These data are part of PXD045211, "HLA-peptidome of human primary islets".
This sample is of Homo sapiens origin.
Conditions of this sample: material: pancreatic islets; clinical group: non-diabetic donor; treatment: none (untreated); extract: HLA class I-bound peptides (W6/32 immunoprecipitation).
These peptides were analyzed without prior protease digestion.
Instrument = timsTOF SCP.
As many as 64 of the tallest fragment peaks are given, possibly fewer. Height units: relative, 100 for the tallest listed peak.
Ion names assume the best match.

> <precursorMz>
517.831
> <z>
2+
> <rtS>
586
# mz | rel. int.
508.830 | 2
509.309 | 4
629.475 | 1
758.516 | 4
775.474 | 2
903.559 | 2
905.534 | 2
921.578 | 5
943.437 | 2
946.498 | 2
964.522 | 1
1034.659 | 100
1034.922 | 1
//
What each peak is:
y5 629.475
y6 758.516
y7 921.578
b6 775.474
y7-H2O 903.559
precursor-H2O 2+ 508.830
precursor-NH3 2+ 509.309
precursor 1034.659
Ranked matches:
- LYEKKLLK (prob. 90%)
Mods: none
Calculated mass: 1033.6536 Da
Neutral mass: 1033.647 Da